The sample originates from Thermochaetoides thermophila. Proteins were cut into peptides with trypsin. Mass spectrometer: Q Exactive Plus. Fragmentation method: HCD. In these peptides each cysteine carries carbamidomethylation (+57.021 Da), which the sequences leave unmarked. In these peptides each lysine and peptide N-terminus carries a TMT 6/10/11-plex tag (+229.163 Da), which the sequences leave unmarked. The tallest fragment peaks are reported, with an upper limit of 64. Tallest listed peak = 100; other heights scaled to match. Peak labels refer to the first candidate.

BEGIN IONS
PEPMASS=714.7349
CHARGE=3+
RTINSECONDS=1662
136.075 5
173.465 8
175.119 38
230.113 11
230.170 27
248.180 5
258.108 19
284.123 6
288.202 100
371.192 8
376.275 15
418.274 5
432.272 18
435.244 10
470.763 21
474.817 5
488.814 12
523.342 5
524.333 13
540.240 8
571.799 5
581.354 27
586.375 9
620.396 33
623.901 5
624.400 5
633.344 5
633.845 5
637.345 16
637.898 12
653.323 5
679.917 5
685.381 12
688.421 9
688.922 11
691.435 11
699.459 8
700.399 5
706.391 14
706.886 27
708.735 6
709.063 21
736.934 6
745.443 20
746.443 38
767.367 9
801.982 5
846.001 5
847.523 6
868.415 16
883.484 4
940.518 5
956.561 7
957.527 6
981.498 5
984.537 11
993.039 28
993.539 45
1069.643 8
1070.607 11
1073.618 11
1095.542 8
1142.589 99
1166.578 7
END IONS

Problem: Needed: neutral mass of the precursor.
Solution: 2141.183 Da, obtained as 3 × (m/z − 1.00728).

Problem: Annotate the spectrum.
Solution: 175.119 -> y(1); 230.170 -> cleaved tag; 581.354 -> b(6)^2; 709.063 -> precursor-NH3^3; 745.443 -> b(9)^2; 432.272 -> b(3)^2; 868.415 -> y(7); 524.333 -> b(5)^2; 488.814 -> b(4)^2; 637.898 -> b(7)^2; 688.922 -> b(8)^2+i; 984.537 -> b(13)^2; 688.421 -> b(8)^2; 767.367 -> y(6); 1095.542 -> y(9); 540.240 -> y(4); 1166.578 -> y(10); 708.735 -> precursor-H2O^3; 736.934 -> b(9)-NH3^2; 801.982 -> b(10)^2; 653.323 -> y(5); 136.075 -> imm(Y); 981.498 -> y(8); 883.484 -> y(13)^2

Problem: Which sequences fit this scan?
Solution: FKELANLTNISYDR (confidence 99%)

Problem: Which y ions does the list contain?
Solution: y1, y4, y5, y6, y7, y8, y9, y10 and y13.

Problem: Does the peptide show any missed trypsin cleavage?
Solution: No cut occurred after K2, so the count is 1.

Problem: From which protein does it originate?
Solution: Probable methionine--tRNA ligase, mitochondrial (CTHT_0061510, G0SFC0, Chaetomium thermophilum), residues 68 to 81.